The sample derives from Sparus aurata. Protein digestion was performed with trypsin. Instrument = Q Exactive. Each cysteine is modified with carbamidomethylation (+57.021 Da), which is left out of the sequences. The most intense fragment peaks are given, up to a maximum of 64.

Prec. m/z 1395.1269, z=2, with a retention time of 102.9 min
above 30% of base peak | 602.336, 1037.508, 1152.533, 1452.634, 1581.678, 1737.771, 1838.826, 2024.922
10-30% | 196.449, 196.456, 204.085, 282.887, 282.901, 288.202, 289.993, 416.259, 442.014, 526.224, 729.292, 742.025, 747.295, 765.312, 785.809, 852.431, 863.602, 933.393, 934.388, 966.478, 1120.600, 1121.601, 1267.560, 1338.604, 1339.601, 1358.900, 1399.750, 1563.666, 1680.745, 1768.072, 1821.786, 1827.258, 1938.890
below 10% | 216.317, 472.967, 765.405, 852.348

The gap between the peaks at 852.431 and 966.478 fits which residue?
A difference of 114.047 is observed; it matches asparagine (N), residue mass 114.043.

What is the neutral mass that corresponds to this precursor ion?
Using (m/z − 1.00728) × 2, the mass is 2788.239 Da.

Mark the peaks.
  288.202 y2
  416.259 y3
  602.336 y4
  747.295 b8-H2O
  765.312 b8
  765.405 y5
  852.348 b9
  852.431 y6
  933.393 b10-H2O
  934.388 b10-NH3
  966.478 y7
  1037.508 y8
  1152.533 y9
  1267.560 y10
  1338.604 y11
  1339.601 y11 M+1
  1452.634 y12
  1563.666 y13-H2O
  1581.678 y13
  1680.745 y14
  1737.771 y15
  1821.786 y16-NH3
  1838.826 y16
  2024.922 y18

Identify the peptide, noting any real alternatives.
#1 YGSGSGQQSVTGVENADDANSYWQIR - firm

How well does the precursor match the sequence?
The m/z should be 1395.1235 in theory, so the error is +2.4 ppm.